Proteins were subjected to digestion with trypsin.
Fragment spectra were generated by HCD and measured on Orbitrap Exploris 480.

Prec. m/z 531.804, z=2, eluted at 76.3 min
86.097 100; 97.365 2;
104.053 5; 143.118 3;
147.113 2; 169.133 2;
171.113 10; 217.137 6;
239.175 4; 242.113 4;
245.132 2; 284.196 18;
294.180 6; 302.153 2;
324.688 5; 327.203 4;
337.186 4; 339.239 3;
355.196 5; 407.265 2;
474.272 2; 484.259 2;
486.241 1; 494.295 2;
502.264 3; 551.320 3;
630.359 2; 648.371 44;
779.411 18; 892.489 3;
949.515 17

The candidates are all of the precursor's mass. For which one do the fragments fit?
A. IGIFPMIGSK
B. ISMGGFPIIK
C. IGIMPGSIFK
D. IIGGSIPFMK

Pick C, IGIMPGSIFK.

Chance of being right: 0.99
Ion assignments: imm(L/I) (86.097), imm(M) (104.053), a2+ (143.118), y1+ (147.113), b2+ (171.113), IM-CO internal (217.137), PGS internal (242.113), IM internal (245.132), b3+ (284.196), y2+ (294.180), GIM internal (302.153), y6++ (324.688), PGSI internal (355.196), y3+ (407.265), y4+ (494.295), PGSIF internal (502.264), y5+ (551.320), y6-H2O+ (630.359), y6+ (648.371), y7+ (779.411), y8+ (892.489), y9+ (949.515)